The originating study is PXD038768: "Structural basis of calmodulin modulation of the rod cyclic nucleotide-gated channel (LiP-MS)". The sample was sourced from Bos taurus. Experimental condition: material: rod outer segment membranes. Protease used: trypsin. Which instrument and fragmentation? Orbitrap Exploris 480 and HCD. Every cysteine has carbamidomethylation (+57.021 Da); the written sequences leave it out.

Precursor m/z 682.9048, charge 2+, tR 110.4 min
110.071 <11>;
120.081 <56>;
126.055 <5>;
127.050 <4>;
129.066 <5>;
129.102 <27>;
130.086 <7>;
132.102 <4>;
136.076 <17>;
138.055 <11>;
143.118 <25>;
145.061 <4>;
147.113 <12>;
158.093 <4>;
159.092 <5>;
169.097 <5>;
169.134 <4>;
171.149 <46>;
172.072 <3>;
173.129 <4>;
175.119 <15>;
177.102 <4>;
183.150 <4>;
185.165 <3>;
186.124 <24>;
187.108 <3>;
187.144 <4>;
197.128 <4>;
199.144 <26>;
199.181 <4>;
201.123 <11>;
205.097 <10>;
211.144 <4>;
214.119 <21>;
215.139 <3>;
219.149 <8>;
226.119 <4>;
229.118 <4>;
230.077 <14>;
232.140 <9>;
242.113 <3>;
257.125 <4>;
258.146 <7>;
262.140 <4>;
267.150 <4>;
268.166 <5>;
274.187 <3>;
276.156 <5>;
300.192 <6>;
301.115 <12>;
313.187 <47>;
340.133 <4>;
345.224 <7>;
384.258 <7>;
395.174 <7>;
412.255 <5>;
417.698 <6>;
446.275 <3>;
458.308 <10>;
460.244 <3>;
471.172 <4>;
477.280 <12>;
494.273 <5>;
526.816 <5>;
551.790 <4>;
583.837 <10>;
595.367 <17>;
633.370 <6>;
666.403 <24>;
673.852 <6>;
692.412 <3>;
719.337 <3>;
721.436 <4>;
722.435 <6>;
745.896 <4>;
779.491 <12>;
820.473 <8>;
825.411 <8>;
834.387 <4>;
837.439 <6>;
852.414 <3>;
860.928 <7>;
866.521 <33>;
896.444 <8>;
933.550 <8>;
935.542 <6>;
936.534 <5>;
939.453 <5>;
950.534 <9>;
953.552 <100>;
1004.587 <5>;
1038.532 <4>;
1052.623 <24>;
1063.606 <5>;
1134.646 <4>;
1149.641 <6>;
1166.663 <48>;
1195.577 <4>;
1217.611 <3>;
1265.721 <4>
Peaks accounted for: y1 +R at 175.119 | y2 +G at 232.140 | y3 +L at 345.224 | y4 +L at 458.308 | y5 +H at 595.367 | y6 +A at 666.403 | y7 +L at 779.491 | y8 +S at 866.521 | y9 +S at 953.552 | y9^2+ at 477.280 | y10 +V at 1052.623 | y10^2+ at 526.816 | y11 +N at 1166.663 | y11^2+ at 583.837 | y12 +V at 1265.721 | y12^2+ at 633.370 | b2 +VV at 199.144 | b3 +N at 313.187 | b4 +V at 412.255 | y1-NH3 at 158.093 | y9-H2O at 935.542 | y9-NH3 at 936.534 | y11-NH3 at 1149.641 | a2 at 171.149 | a4 at 384.258 | internal-VS-H2O at 169.097 | internal-SL-CO at 173.129 | internal-VN-CO at 186.124 | internal-VS at 187.108 | internal-SL at 201.123 | internal-VN at 214.119 | immonium H at 110.071
Potential peptides: {"VVNVSSLAHLLGR": "firm"}
Molecular formula: C60H105N19O17
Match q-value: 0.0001
Source protein: NADP-retinol dehydrogenase (RDH11, A0AAA9T8I6)
Position in protein: 289-301
Organism: Bos taurus
Measured neutral mass: 1363.795 Da
Order taken from the database: none